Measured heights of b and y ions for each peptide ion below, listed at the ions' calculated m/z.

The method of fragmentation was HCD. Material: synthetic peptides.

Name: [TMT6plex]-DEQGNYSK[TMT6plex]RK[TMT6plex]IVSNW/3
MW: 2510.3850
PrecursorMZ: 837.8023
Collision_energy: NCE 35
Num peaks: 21
205.097 7 y1
319.140 6 y2
345.197 100 b1
406.172 2 y3
474.240 46 b2
602.298 17 b3
659.320 6 b4
690.862 5 b8^2+
744.974 3 y8^2+
768.912 8 b9^2+
773.363 17 b5
788.490 9 y9^2+
870.022 9 y10^2+
927.044 10 y11^2+
936.426 6 b6
955.554 14 y12^2+
975.582 13 y6
1019.584 18 y13^2+
1084.105 44 y14^2+
1131.684 4 y7
1154.155 6 b14^2+

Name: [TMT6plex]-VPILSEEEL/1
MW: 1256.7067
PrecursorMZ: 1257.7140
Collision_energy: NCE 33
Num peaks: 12
329.239 100 b1
390.187 2 y3
426.291 8 b2
539.375 33 b3
606.262 2 y5
652.460 29 b4
719.346 2 y6
739.492 14 b5
868.534 16 b6
929.483 20 y8
997.577 16 b7
1126.619 15 b8

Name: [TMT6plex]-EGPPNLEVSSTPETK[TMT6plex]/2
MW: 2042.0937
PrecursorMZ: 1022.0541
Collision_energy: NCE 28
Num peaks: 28
359.213 41 b1
376.276 28 y1
416.234 34 b2
477.323 35 y2
513.287 18 b3
606.366 2 y3
703.419 100 y4
724.383 22 b5
804.466 18 y5
814.441 29 y13^2+
837.467 20 b6
842.951 7 y14^2+
891.498 19 y6
966.509 40 b7
978.531 47 y7
1065.578 28 b8
1077.599 29 y8
1152.610 13 b9
1206.641 20 y9
1239.642 12 b10
1319.726 11 y10
1340.690 26 b11
1433.769 4 y11
1530.821 12 y12
1566.785 7 b13
1627.874 11 y13
1667.833 4 b14
1684.896 14 y14

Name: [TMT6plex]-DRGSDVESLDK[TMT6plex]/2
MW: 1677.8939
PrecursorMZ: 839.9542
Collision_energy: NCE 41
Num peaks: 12
345.197 16 b1
376.276 100 y1
491.303 16 y2
501.298 8 b2
645.352 5 b4
667.859 31 y10^2+
691.419 20 y4
760.379 83 b5
919.530 28 y6
988.490 17 b7
1178.610 15 y9
1303.633 66 b10

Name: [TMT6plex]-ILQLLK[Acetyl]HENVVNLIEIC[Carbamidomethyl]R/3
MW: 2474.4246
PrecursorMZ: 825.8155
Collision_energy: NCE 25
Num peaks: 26
175.119 7 y1
335.150 8 y2
448.234 9 y3
559.368 34 b7^2+
577.276 13 y4
584.397 6 b3
623.890 61 b8^2+
680.911 45 b9^2+
690.360 13 y5
697.481 13 b4
730.445 100 b10^2+
748.388 26 y12^2+
779.980 39 b11^2+
803.444 16 y6
810.565 13 b5
833.441 11 y13^2+
837.001 33 b12^2+
893.543 34 b13^2+
917.487 28 y7
950.085 11 b14^2+
980.671 23 b6
1014.606 17 b15^2+
1016.556 38 y8
1115.624 10 y9
1229.667 20 y10
1358.710 12 y11

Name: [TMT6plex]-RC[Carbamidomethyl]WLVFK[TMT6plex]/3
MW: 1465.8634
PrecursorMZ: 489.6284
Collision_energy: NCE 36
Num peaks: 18
193.639 8 b1^2+
262.176 3 y2^2+
273.655 17 b2^2+
366.694 21 b3^2+
376.276 44 y1
386.271 5 b1
423.236 30 b4^2+
472.771 19 b5^2+
523.344 100 y2
546.302 8 b2
622.413 52 y3
732.381 6 b3
735.497 12 y4
845.465 13 b4
921.576 4 y5
944.534 10 b5
1081.607 3 y6
1091.602 3 b6